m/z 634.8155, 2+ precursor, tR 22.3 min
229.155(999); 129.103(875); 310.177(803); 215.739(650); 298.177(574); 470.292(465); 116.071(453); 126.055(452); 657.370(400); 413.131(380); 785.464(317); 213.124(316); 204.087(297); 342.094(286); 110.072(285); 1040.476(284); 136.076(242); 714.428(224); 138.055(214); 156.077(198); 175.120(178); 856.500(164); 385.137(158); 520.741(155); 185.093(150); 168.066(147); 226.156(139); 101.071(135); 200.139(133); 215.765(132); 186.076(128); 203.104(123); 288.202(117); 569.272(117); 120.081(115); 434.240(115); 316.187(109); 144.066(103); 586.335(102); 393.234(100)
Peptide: (pyro)-QDDAAKARSNPL 0.99
Modified residues: cyclisation to pyroglutamate on the N-terminus | Mass error: +0.6 ppm | Backbone bonds with an ion: 7 of 11 | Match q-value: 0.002 | Precursor neutral mass: 1267.616 Da | Residues whose order the peaks leave open: Q1-D3, R8-N10
Peak identities:
immonium Q	101.07
y2	229.16
b3	342.09
a4	385.14
y7(2+)	393.23
b4	413.13
b10(2+)	520.74
b11(2+)	569.27
y5	586.34
y6	657.37
y7	785.46
y8	856.50
b10	1040.48

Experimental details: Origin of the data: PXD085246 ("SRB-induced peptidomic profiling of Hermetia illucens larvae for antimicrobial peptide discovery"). The biological material was derived from Hermetia illucens. Sample conditions: material: whole larvae; time: fifth-instar larvae, 24 h after challenge; treatment: untreated control; extract: 8 M urea lysate, ultrafiltration filtrate (peptides). Protease digestion: not performed. Acquisition details: instrument Q Exactive HF-X, fragmentation HCD.